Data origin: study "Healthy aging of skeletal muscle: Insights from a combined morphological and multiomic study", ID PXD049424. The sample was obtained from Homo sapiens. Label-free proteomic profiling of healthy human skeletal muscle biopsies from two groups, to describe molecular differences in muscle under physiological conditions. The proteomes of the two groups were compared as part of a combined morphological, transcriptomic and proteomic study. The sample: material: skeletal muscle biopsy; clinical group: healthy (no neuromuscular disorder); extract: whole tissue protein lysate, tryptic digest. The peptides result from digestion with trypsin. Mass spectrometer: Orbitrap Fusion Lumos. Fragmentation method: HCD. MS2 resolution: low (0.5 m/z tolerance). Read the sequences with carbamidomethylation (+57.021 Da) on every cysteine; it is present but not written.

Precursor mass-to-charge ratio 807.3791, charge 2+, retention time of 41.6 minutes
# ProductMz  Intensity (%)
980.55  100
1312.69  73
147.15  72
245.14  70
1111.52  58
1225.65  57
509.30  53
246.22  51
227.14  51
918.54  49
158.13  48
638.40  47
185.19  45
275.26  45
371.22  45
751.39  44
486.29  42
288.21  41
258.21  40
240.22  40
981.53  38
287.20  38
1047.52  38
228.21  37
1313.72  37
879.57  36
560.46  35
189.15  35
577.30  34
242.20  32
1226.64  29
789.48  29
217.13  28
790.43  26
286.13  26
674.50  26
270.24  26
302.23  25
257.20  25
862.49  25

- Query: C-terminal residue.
  K (lysine).

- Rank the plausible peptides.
  - MGISNMTQLESSTSK (secure)

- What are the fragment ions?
  147.15 -> y(1); 189.15 -> b(2); 217.13 -> y(2)-NH3; 302.23 -> b(3); 371.22 -> b(4)-H2O; 486.29 -> b(5)-NH3; 509.30 -> y(5); 638.40 -> y(6); 751.39 -> y(7); 862.49 -> y(8)-NH3; 879.57 -> y(8); 980.55 -> y(9); 981.53 -> y(9) iso1; 1111.52 -> y(10); 1225.65 -> y(11); 1226.64 -> y(11) iso1; 1312.69 -> y(12); 1313.72 -> y(12) iso1

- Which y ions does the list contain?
  y1, y5, y6, y7, y8, y9, y10, y11 and y12.